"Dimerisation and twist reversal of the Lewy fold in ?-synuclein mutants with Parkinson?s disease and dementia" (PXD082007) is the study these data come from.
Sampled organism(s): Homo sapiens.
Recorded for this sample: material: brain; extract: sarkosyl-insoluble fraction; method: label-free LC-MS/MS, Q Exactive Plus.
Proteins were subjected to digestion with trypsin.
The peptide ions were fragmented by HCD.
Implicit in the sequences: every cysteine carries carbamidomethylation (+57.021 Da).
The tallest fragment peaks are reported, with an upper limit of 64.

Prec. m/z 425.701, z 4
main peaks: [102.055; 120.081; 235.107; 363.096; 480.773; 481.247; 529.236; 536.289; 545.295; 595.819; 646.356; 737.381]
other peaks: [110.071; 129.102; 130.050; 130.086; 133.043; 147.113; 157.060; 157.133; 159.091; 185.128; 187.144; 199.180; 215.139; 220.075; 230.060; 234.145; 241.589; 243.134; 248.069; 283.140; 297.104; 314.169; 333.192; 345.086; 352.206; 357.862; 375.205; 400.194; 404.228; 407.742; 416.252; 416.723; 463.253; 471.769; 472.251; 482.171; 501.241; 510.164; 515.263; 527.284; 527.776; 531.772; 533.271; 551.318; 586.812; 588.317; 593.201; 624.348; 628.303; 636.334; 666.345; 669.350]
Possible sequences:
* CSDFTEEICRRVK, very high
Elemental formula: C69H114N22O24S2; Monoisotopic mass: 1698.7818 Da; Explained intensity: 53%; Cleavages seen: 7 of 12; Protein: Isocitrate dehydrogenase [NAD] subunit alpha, mitochondrial (IDH3A, P50213); Protein positions: 351-363
Ions assigned:
imm. E 102.055
imm. F 120.081
y1-H2O 129.102
y1-NH3 130.086
a1 133.043
y1 147.113
internal EI-CO 215.139
a2 220.075
b2-H2O 230.060
internal EI 243.134
b2 248.069
b3-H2O 345.086
b3 363.096
y6-NH3++ 407.742
y6++ 416.252
y7-H2O++ 471.769
y7++ 480.773
a4 482.171
b4 510.164
y8-H2O++ 536.289
y8++ 545.295
y9-H2O++ 586.812
b5-H2O 593.201
y9++ 595.819
y10++ 669.350
Probably mixed in: RENEVLEAWK, 3+, precursor 425.22. Ions: y2 333.192, b3 400.194, y3 404.228, b4 529.236, y4 533.271, b5 628.303, y5 646.356